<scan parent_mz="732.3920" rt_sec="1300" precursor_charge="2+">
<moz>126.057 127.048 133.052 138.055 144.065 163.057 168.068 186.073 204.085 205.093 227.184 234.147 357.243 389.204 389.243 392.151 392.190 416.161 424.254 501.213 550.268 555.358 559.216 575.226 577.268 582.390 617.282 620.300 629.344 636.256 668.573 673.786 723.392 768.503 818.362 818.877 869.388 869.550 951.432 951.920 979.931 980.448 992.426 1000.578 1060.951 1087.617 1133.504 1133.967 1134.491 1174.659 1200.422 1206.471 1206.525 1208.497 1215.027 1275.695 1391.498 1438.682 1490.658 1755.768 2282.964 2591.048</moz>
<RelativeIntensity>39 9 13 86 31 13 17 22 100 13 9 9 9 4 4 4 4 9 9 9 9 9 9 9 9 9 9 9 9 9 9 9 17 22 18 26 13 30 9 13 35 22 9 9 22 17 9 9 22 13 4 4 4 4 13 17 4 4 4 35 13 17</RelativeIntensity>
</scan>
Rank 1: TSTSSMTSVPKPLK
Confidence in the match: 0.99
Alternatives: nothing close
Calculated monoisotopic mass: 1462.7701 Da
Bond coverage: 8 of 13
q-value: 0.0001
Residues whose order the peaks leave open: T1-S2, S8-V9, P10-K11, P12-K14
Peak identities:
357.243 y3+
582.390 y5+
629.344 y12-H2O++
723.392 precursor-H2O++
768.503 y7+
869.550 y8+
1000.578 y9+
1087.617 y10+
1174.659 y11+
1275.695 y12+

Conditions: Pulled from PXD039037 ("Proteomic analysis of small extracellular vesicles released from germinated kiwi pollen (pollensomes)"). Sample origin: Actinidia chinensis. Recorded for this sample: material: extracellular vesicles from pollen; treatment: germinated pollen; medium: germination medium (10% sucrose, boric acid, calcium nitrate). Protease for the digest: trypsin. The instrument was TripleTOF 6600.